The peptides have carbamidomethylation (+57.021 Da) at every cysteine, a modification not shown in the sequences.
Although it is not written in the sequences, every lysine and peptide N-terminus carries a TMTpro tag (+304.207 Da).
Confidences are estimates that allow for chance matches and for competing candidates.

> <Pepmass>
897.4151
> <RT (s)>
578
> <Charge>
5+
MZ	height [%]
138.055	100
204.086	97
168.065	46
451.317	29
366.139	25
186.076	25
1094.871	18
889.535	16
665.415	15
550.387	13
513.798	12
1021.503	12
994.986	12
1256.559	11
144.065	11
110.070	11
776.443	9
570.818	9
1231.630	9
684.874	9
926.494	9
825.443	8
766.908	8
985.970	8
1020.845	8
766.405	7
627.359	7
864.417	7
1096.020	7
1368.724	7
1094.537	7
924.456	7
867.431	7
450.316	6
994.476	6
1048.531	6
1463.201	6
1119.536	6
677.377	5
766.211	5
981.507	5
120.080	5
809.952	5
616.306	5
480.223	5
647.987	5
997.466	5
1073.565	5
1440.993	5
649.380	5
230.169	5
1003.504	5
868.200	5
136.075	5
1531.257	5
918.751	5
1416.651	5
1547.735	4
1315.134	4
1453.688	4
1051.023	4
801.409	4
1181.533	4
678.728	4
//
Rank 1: unassigned
Neutral mass: 4482.039 Da

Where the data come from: The sample analysed here came from Homo sapiens. Recorded for this sample: run type: fraction series; material: spinal cord tissue; extract: high-pH reversed-phase peptide fraction; fraction: 60. Protease used: trypsin. Tandem mass spectra were obtained on Orbitrap Astral by means of HCD fragmentation.